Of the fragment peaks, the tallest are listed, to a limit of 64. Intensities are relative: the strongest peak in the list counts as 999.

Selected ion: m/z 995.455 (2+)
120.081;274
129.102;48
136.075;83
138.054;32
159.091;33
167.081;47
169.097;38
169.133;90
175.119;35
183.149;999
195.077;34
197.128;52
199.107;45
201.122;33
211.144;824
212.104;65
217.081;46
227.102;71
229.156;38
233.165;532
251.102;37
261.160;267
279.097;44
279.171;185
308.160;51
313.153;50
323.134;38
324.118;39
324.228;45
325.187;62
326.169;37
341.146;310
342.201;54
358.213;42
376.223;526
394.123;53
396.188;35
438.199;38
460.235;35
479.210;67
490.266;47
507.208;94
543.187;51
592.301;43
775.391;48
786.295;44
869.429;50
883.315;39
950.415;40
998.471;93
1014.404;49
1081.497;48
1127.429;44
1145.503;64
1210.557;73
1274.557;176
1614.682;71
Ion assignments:
y2 +LF	279.17
y3 +P	376.22
y4 +N	490.27
b2 +FI	261.16
b7	869.43
b8 +E	998.47
b9 +M(+15.99)	1145.50
b10 +E	1274.56
b13 +PEN	1614.68
y3-H2O	358.21
b10-CH4SO	1210.56
a2	233.17
PEN-H2O internal	323.13
NPL internal	325.19
PEN internal	341.15
ILD internal	342.20
PENP internal	438.20
HEM(+15.99)E internal	543.19
immonium F	120.08
immonium W	159.09
Rank 1: FILDGWHEM(+15.99)EPENPLF
Reliability: 99%
Mods: oxidation on M9
Chemical formula: C93H128N20O27S
Monoisotopic mass: 1988.8979 Da
Explained intensity: 46%
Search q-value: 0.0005
Protein match: Hydroxyacyl-coenzyme A dehydrogenase, mitochondrial (Hadh, Q61425)
Residues: 272-287
Taxon: Mus musculus
Neutral mass: 1988.895 Da
Peptide ends: one end was not made by the enzyme
Residues whose order the peaks leave open: F1-I2, L3-H7, P11-E12, L15-F16

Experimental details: The specimen is from Mus musculus. Sample details: material: kidney mitochondrial membranes; genotype: wild type; health: healthy; time: age 4-5 weeks. The digestion used trypsin. Spectra from Q Exactive HF, fragmentation method HCD.